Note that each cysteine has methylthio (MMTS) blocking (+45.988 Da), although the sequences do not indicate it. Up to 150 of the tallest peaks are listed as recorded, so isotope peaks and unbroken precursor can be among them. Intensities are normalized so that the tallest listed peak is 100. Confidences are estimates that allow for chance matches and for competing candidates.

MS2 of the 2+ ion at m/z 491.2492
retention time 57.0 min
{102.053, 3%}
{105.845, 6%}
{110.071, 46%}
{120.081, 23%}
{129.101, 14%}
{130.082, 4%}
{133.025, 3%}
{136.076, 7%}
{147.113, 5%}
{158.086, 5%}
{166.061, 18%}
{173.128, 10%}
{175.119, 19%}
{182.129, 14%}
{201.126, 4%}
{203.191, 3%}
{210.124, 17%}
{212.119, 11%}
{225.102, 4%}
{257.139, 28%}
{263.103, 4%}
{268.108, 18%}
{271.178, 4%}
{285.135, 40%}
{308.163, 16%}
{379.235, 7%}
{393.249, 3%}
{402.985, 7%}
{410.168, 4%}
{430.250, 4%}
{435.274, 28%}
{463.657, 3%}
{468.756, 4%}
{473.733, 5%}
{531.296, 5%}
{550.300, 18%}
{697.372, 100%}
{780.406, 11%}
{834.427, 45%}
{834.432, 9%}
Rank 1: FHFDFLR - confident, 99%
Mods: none
Matched intensity: 61%
Bonds covered: 5 of 6
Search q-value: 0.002
Precursor neutral mass: 980.484 Da
Assignments: 110.071 H immonium; 120.081 F immonium; 175.119 y(1); 257.139 a(2); 263.103 int FD; 271.178 y(2)-NH3; 285.135 b(2); 435.274 y(3); 550.300 y(4); 697.372 y(5); 834.427 y(6)

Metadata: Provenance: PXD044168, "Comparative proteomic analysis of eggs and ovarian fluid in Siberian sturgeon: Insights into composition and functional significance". The sample originates from Acipenser baerii. Proteolysis: trypsin. Acquired on Orbitrap Exploris 480.